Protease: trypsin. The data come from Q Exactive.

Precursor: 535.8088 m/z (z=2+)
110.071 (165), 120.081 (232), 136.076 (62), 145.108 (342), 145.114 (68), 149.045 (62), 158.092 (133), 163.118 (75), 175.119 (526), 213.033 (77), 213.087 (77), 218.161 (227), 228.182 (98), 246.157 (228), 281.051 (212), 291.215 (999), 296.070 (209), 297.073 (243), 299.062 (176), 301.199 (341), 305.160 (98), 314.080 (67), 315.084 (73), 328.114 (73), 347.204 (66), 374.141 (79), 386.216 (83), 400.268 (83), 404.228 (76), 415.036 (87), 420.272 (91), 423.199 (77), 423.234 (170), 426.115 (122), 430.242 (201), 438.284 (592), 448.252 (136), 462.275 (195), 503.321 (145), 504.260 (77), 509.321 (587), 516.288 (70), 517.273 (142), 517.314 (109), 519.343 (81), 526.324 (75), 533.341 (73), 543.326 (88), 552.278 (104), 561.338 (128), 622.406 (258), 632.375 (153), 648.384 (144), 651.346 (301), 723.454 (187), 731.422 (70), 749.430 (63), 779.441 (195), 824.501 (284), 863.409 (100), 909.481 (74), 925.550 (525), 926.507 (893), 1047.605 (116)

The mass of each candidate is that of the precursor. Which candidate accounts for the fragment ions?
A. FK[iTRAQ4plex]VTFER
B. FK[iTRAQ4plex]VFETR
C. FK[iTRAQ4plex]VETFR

Answer: C

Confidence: 99%
Matched peaks: 175.12 is y1, 423.23 is y3, 552.28 is y4, 651.35 is y5, 462.28 is y6++, 420.27 is b2, 519.34 is b3, 648.38 is b4, 749.43 is b5, 158.09 is y1-NH3, 305.16 is y2-NH3, 731.42 is b5-H2O, 120.08 is Imm-F, 145.11 is tag ion